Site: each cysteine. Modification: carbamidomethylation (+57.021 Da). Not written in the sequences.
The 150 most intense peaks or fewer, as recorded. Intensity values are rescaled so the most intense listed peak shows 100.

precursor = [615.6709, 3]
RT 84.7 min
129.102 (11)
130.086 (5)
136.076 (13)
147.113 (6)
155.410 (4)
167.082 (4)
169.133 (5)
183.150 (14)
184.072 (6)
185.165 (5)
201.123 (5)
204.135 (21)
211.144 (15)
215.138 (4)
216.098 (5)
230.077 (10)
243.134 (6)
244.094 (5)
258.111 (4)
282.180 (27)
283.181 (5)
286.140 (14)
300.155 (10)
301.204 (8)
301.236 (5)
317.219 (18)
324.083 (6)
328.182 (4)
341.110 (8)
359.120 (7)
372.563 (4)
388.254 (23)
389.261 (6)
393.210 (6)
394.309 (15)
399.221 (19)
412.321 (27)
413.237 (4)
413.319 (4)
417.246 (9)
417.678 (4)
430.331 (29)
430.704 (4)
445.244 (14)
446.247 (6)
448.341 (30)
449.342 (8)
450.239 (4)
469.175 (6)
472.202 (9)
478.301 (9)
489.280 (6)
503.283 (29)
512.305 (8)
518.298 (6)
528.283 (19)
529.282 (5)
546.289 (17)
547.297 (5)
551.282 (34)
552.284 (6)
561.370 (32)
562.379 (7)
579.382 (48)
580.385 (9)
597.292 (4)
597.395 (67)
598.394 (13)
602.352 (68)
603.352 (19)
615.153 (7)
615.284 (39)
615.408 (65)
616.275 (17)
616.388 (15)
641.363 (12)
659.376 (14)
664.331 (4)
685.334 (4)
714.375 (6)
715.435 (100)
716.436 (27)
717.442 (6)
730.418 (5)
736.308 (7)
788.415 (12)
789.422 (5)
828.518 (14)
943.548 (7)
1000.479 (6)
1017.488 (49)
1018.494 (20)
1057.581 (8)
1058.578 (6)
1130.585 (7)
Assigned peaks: 147.113 = y1, 204.135 = y2, 317.219 = y3, 388.254 = y4, 503.283 = y5, 602.352 = y6, 715.435 = y7, 828.518 = y8, 943.548 = y9, 1057.581 = y10, 211.144 = b2, 282.180 = b3, 445.244 = b4, 546.289 = b5, 659.376 = b6, 788.415 = b7, 1017.488 = b9, 1130.585 = b10, 129.102 = y1-H2O, 130.086 = y1-NH3, 528.283 = b5-H2O, 641.363 = b6-H2O, 183.150 = a2, 417.246 = a4, 518.298 = a5, 215.138 = internal TL, 216.098 = internal EN-CO, 230.077 = internal ND, 243.134 = internal LE, 244.094 = internal EN, 286.140 = internal VDA, 300.155 = internal DAL, 341.110 = internal END-H2O, 359.120 = internal END, 399.221 = internal LVDA, 472.202 = internal LEND, 136.076 = imm. Y, 283.181 = b3 isotope, 389.261 = y4 isotope, 446.247 = b4 isotope, 529.282 = b5-H2O isotope, 547.297 = b5 isotope, 603.352 = y6 isotope, 716.436 = y7 isotope, 717.442 = y7 2nd isotope, 789.422 = b7 isotope, 1018.494 = b9 isotope, 1058.578 = y10 isotope
Shortlist:
1) PLAYTLENDILVDALGK - 0.99
PTMs: none | Precursor error: -1.2 ppm | Matched intensity: 55% | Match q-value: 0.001 | Source protein: Peptidase, M16 family (PBR_1208, D8DZ96) | Organism: Segatella baroniae | Residues the ladder does not order: P1-L2

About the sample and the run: This one is from Segatella baroniae B14. Conditions of this sample: strain: B14; material: cells; medium: M2-B. The sample was digested using trypsin. Data were collected with HCD fragmentation on Q Exactive HF.